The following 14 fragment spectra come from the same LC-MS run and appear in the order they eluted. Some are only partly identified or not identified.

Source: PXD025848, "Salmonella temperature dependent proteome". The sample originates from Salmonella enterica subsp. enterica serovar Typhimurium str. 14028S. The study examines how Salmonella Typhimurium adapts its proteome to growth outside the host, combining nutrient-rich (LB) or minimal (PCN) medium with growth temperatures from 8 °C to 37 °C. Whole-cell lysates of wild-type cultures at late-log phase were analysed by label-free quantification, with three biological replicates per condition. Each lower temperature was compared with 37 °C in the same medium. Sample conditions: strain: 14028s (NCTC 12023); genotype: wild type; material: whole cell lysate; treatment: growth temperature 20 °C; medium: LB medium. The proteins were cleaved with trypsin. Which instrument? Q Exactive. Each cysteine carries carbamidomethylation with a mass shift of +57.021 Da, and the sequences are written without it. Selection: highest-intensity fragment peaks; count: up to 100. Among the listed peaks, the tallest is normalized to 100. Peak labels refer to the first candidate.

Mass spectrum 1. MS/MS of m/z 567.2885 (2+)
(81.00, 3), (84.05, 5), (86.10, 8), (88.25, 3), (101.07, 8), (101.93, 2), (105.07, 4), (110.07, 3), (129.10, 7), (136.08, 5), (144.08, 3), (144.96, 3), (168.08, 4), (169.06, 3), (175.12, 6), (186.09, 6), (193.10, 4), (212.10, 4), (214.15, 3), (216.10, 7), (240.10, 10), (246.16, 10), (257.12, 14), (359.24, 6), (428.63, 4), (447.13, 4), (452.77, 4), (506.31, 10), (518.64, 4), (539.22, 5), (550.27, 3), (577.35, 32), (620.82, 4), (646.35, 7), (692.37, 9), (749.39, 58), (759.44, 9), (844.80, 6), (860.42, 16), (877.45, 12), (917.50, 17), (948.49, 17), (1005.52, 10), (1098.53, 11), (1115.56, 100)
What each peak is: 175.12 y1 +R; 246.16 y2 +A; 359.24 y3 +L; 506.31 y4 +F; 577.35 y5 +A; 692.37 y6 +D; 749.39 y7 +G; 877.45 y8 +Q; 948.49 y9 +A; 186.09 b2 +QG; 257.12 b3 +A; 860.42 y8-NH3; 168.08 b2-H2O; 169.06 b2-NH3; 240.10 b3-NH3; 539.22 b6-H2O; 101.07 a1; 84.05 imm. Q-NH3; 86.10 imm. L/I
Best candidate: QGAQGDAFLAR
Confidence: 0.99
Theoretical neutral mass: 1132.5625 Da; Order not fixed by the main ion series: Q1-G2

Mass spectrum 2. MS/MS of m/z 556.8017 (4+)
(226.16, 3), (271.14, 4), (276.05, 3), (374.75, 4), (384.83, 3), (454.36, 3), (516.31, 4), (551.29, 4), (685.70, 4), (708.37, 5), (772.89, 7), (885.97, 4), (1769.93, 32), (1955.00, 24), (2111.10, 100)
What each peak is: 708.37 y5; 772.89 y12 2+; 1769.93 y14 +PK; 1955.00 y16 +NA; 2111.10 y18 +GV; 226.16 internal PK; 271.14 internal GVN
Best candidate: IGVNAPKEVSVHREEIYQR
Confidence: 0.90
Theoretical neutral mass: 2223.1760 Da; Order not fixed by the main ion series: G2-V3, N4-A5, P6-K7, E8-E14, E15-R19

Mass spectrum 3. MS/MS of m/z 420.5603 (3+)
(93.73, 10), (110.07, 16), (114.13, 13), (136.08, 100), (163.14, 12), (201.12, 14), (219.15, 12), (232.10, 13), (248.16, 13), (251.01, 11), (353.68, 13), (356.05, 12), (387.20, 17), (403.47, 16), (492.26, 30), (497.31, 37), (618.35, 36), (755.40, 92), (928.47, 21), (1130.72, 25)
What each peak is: 248.16 y2 +TK; 618.35 y6; 755.40 y7 +H; 492.26 y9 2+ +DI; 201.12 y4-NH3 2+; 110.07 imm. H; 136.08 imm. Y
Best candidate: YIDIHAEGITK
Confidence: 0.90
Theoretical neutral mass: 1258.6558 Da; Order not fixed by the main ion series: Y1-I2, D3-I4, A6-I9, T10-K11

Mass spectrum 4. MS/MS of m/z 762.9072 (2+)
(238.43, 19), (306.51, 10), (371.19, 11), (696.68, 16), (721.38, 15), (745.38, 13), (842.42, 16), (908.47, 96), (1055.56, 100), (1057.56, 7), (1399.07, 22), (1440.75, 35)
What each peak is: 908.47 y10; 1055.56 y11 +F; 371.19 b4
Best candidate: LAGEVFGSAATFGAVK
Confidence: 0.60

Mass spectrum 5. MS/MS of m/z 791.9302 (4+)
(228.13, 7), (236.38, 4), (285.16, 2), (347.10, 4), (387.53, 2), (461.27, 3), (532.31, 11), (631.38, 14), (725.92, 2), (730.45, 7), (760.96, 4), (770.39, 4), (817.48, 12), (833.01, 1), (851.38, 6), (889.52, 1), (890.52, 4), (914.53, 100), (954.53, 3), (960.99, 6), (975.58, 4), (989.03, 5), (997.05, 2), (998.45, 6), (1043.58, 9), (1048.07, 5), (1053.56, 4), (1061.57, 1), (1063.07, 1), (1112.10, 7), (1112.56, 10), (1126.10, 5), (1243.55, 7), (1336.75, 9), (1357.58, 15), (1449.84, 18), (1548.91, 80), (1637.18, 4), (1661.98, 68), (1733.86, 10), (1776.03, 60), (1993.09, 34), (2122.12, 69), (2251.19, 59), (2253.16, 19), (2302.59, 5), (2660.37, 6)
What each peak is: 461.27 y4; 532.31 y5 +A; 631.38 y6 +V; 730.45 y7 +V; 817.48 y8 +S; 914.53 y9 +P; 1043.58 y10 +E; 1336.75 b12; 1449.84 b13 +I; 1548.91 b14 +V; 1661.98 b15 +L; 1776.03 b16 +N; 1993.09 b18 +CG; 997.05 b18 2+; 2122.12 b19 +E; 1061.57 b19 2+; 2251.19 b20 +E; 1126.10 b20 2+; 228.13 internal LN; 347.10 internal CGE
Best candidate: VALRAMEAPLRQIVLNCGEEPSVVANTVK
Confidence: 0.90
Theoretical neutral mass: 3163.6846 Da; Order not fixed by the main ion series: V1-Q12, C17-G18, N26-K29

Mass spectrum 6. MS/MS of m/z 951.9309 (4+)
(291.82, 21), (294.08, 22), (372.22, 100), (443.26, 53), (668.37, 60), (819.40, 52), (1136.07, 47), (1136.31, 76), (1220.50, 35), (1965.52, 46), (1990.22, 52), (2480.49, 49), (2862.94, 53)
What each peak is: 372.22 y3 +PKQ; 443.26 y4 +A; 668.37 y6 +PQ
Best candidate: AETYFVALDDTGHVINSGYQTCAEYDTDPQAPKQ
Confidence: 0.60

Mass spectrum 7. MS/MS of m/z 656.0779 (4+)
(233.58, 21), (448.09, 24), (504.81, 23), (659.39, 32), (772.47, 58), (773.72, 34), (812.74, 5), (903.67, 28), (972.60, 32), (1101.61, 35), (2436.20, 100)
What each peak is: 659.39 y5; 772.47 y6 +L; 972.60 y8 +SL; 1101.61 y9 +E; 2436.20 y20; 812.74 y20 3+
Best candidate: NAVENHFDTSYELESLLEQRVK
Confidence: 0.60

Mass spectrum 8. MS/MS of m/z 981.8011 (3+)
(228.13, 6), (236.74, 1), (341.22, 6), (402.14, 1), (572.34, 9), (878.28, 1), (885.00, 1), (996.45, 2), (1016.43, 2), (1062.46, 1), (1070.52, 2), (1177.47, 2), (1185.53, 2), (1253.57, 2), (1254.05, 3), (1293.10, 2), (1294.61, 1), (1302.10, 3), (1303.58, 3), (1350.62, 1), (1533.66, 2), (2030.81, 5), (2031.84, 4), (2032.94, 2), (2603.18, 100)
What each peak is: 572.34 y5; 1070.52 y9; 1253.57 y21 2+; 2603.18 y22 +P; 1302.10 y22 2+; 228.13 b2 +NL; 341.22 b3 +I
Best candidate: NLIPPTMWGYNDDIKDYGYDPEKAK
Confidence: 0.90
Theoretical neutral mass: 2942.3797 Da; Order not fixed by the main ion series: N1-L2, P5-D16, Y17-D20, P21-K25

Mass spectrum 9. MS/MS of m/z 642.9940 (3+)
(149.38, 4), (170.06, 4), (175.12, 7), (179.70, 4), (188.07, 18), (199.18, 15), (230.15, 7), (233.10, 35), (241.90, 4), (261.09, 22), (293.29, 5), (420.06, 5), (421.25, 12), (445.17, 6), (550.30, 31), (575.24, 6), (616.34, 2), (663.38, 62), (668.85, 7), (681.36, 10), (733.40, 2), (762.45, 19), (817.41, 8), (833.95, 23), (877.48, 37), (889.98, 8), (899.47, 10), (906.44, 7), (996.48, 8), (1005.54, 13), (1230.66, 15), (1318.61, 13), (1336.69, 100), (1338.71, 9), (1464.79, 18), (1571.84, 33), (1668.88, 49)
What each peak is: 175.12 y1 +R; 421.25 y3 +FV; 550.30 y4 +E; 663.38 y5 +L; 762.45 y6 +V; 877.48 y7 +D; 1005.54 y8 +Q; 1336.69 y11 +PSF; 668.85 y11 2+; 1464.79 y12 +K; 833.95 y14 2+ +TT; 261.09 b2 +ME; 445.17 b4-H2O; 233.10 a2; 230.15 internal TK
Best candidate: METTKPSFQDVLEFVR
Confidence: 0.99
Theoretical neutral mass: 1925.9557 Da; Order not fixed by the main ion series: M1-E2, P6-F8, F14-V15

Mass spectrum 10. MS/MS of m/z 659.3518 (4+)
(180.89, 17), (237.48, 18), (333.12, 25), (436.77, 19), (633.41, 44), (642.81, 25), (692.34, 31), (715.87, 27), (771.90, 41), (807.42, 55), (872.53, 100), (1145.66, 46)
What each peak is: 771.90 y14 2+; 807.42 y15 2+ +A; 633.41 b6
Best candidate: LHILGVMEQAINAPRGDISEFAPR
Confidence: 0.60

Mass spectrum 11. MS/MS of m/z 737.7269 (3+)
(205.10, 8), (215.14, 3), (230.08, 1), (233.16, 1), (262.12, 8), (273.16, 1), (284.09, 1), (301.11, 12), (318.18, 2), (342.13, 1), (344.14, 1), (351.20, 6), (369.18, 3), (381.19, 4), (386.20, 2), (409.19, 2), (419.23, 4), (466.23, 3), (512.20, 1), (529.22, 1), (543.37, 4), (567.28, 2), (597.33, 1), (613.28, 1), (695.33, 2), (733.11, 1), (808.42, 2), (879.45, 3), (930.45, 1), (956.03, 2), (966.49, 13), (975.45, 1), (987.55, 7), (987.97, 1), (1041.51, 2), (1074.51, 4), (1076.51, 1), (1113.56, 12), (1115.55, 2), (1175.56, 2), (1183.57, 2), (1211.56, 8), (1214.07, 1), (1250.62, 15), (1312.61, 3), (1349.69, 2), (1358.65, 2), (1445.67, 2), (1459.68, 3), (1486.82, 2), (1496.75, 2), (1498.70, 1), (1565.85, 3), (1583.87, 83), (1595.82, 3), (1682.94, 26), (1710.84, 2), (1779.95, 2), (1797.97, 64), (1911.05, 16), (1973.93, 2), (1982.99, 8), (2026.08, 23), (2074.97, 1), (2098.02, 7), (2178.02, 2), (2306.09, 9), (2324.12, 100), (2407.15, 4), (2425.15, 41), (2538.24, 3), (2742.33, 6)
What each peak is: 543.37 y4; 987.55 y8; 1486.82 y13; 1583.87 y14 +P; 1682.94 y15 +V; 1797.97 y16 +D; 1911.05 y17 +I; 956.03 y17 2+; 2026.08 y18 +D; 301.11 b3 +AND; 529.22 b5 +ID; 1779.95 y16-H2O; 284.09 b3-NH3; 512.20 b5-NH3; 230.08 internal ND; 344.14 internal DID; 597.33 internal PSALID
Best candidate: ANDIDVPSALIDSEIDVLRR
Confidence: 0.90
Theoretical neutral mass: 2210.1543 Da; Order not fixed by the main ion series: A1-N2, S8-D12, S13-D16, V17-R20

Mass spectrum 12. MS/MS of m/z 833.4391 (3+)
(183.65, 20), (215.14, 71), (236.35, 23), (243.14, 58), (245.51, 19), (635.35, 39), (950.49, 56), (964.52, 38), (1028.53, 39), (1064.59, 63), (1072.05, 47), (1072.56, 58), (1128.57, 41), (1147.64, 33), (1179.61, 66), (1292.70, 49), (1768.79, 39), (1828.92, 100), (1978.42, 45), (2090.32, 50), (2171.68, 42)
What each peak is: 635.35 y5; 1064.59 y9; 1179.61 y10 +D; 1292.70 y11 +L; 1828.92 y16; 950.49 y17 2+ +A; 1028.53 y19 2+ +GV; 1072.05 y20 2+ +S; 1128.57 y21 2+ +L; 243.14 b2 +EL; 215.14 a2
Best candidate: ELLSGVATNSAYLDGLMKPYLSR
Confidence: 0.90
Theoretical neutral mass: 2497.2887 Da; Order not fixed by the main ion series: E1-L2, G5-V6, T8-Y12, G15-K18, P19-R23

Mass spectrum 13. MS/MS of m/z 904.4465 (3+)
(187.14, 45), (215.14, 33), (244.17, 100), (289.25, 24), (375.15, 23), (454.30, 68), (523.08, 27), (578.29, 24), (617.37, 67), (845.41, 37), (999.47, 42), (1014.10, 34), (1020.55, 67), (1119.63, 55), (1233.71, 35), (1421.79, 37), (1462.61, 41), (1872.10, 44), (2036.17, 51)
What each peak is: 244.17 y2 +PK; 454.30 y4 +PL; 617.37 y5 +Y; 1020.55 y8 +QQF; 1119.63 y9 +V; 215.14 b2 +TI; 187.14 a2
Best candidate: TIESVEGPYGEEGMIVQQFYPLPK
Confidence: 0.90
Theoretical neutral mass: 2710.3200 Da; Order not fixed by the main ion series: T1-I2, E3-I15, Q17-F19, P21-L22, P23-K24

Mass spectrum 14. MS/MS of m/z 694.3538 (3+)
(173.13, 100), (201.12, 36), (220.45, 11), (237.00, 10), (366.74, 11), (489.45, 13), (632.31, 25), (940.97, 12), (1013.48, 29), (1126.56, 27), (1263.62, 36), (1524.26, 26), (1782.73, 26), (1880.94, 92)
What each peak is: 1013.48 y9; 1126.56 y10 +L; 1263.62 y11 +H; 632.31 y11 2+; 1880.94 y16; 940.97 y16 2+; 201.12 b2 +TV; 173.13 a2
Best candidate: TVEDLFIHLLSDTYSAEK
Confidence: 0.60